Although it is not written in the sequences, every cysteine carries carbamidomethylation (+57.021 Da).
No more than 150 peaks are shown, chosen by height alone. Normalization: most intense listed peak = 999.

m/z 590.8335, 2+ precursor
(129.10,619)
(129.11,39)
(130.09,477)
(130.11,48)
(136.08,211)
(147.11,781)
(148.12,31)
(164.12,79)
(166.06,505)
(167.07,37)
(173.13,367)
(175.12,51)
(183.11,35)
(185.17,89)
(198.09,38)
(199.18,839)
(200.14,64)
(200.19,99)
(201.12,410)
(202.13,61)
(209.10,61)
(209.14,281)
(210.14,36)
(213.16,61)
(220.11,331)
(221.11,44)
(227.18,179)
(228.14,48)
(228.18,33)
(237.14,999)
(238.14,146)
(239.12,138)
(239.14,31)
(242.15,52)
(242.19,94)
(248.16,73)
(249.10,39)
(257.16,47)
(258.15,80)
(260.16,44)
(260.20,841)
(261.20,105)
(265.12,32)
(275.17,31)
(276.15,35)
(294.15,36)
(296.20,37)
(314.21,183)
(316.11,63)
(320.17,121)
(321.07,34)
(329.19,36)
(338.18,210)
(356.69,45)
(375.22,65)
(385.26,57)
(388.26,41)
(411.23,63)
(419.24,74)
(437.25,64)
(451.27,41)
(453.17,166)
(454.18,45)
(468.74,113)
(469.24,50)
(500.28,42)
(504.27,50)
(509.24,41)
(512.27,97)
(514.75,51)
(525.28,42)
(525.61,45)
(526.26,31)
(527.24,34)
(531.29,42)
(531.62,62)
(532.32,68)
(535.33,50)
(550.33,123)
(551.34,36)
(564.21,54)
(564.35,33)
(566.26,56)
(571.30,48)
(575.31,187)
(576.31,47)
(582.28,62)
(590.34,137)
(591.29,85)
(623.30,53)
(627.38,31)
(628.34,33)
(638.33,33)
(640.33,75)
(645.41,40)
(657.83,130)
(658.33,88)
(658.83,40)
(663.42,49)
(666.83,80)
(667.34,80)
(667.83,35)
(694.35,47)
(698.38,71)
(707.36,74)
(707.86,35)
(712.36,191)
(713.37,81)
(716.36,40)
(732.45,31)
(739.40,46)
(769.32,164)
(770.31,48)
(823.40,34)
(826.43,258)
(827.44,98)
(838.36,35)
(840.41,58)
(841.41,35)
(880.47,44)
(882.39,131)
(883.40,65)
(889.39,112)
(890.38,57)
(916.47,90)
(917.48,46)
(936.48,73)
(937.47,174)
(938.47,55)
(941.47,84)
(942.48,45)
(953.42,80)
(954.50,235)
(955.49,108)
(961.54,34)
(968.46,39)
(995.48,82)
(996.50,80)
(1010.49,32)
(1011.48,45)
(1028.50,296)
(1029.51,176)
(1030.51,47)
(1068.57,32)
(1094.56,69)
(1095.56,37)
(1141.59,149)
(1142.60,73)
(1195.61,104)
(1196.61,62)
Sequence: LIQSVQTYTK
Match probability: 99%
Calculated mass: 1179.6499 Da
Matched intensity: 30%
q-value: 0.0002
Neutral mass: 1179.652 Da
Order taken from the database: none
Ions assigned: y_1-H2O = 129.10, y_1-NH3 = 130.09, y_1-H2O iso1 = 130.11, Imm-Y = 136.08, y_1 = 147.11, y_1 iso1 = 148.12, a_2 = 199.18, a_2 iso1 = 200.19, b_2 = 227.18, b_2 iso1 = 228.18, y_2 = 248.16, internal IQS = 329.19, y_3 = 411.23, y_8-H2O++ = 468.74, y_8-H2O++ iso1 = 469.24, y_4 = 512.27, y_5-NH3 = 623.30, y_5 = 640.33, y_6 = 739.40, y_7 = 826.43, y_7 iso1 = 827.44, b_8-NH3 = 916.47, b_8-NH3 iso1 = 917.48, y_8-H2O = 936.48, y_8-NH3 = 937.47, y_8-NH3 iso1 = 938.47, y_8 = 954.50

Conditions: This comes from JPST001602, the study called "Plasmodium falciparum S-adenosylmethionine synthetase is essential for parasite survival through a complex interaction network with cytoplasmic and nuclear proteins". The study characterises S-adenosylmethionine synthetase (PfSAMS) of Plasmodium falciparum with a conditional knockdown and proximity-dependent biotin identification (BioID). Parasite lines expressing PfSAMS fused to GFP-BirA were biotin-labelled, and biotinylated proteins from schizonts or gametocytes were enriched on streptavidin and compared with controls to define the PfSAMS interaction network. Conditions of this sample: organism: Plasmodium falciparum; strain: NF54; extract: streptavidin pull-down of biotinylated proteins; method: nanoLC-MS/MS Orbitrap Exploris 480 DDA positive mode. Proteins were subjected to digestion with trypsin. The data were collected using HCD fragmentation.